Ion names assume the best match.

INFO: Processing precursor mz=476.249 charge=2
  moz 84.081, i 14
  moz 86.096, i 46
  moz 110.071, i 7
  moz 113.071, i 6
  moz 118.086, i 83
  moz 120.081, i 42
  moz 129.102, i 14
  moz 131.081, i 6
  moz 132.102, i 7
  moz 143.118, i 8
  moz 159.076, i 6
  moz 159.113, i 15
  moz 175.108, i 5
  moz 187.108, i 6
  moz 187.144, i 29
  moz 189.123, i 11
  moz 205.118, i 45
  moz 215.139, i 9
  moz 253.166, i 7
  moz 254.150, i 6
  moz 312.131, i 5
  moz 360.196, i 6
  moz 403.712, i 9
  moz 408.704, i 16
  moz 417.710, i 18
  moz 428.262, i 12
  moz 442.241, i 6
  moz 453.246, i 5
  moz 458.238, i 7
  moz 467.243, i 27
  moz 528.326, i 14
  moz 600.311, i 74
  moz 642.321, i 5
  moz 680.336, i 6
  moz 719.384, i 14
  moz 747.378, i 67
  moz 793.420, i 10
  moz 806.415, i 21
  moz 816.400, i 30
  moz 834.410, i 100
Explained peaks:
86.096,imm(L/I)
118.086,y1
120.081,imm(F)
131.081,a2
159.076,b2
187.108,y2-H2O
187.144,internal-TI-CO
205.118,y2
215.139,internal-TI
254.150,b3-H2O
408.704,b8-H2O²⁺
417.710,b8²⁺
428.262,b4
442.241,internal-IRGD
467.243,parent-H2O²⁺
600.311,b6
680.336,y6
719.384,a7
747.378,b7
793.420,y7
806.415,a8
816.400,b8-H2O
834.410,b8
Match: GTIRGDFSV [near certain, 99%]
Modifications: none; Elemental formula: C41H66N12O14; From protein: Nucleoside diphosphate kinase, mitochondrial (NME4, O00746); Position in protein: 135-143; Taxon: Homo sapiens; Observed mass: 950.483 Da; Order not shown by the fragments: G1-T2, G5-D6

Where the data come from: The sample was obtained from Homo sapiens. Conditions of this sample: run type: fraction series; strain: SK-N-MC expressing HLA-A*02:01; material: cells; health: Ewing sarcoma; treatment: interferon gamma; dose: 100 IU/mL; time: 24 h; extract: HLA class I peptides (bb7.2 immunoprecipitation); fraction: 8. Digestion: none; peptides measured without protease treatment. The spectra come from Orbitrap Fusion, and fragmentation was by HCD.